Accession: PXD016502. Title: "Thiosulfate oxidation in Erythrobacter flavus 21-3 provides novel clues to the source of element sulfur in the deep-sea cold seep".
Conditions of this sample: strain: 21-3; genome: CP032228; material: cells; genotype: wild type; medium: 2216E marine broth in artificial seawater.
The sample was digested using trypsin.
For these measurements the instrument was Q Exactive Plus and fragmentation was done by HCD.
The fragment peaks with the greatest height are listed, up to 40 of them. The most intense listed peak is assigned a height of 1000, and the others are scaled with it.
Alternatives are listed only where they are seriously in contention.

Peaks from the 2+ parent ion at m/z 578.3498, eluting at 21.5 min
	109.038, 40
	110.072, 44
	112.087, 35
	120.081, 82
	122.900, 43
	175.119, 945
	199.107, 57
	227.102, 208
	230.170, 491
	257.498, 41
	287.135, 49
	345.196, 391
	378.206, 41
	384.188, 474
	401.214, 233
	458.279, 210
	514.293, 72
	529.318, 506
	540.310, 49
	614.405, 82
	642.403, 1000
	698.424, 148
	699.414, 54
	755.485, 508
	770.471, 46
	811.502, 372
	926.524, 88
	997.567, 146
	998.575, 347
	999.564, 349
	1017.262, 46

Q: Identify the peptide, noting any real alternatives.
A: (+229.16)-DLALIPER, very high

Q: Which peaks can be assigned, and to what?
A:
642.403  b4
175.119  y1
755.485  b5
529.318  b3
230.170  cleaved tag
384.188  y3-NH3
345.196  b1
811.502  y7
401.214  y3
458.279  b2
227.102  internal PE
698.424  y6
614.405  a4
514.293  y4
199.107  internal PE-CO
287.135  y2-NH3
112.087  R-NH3 immonium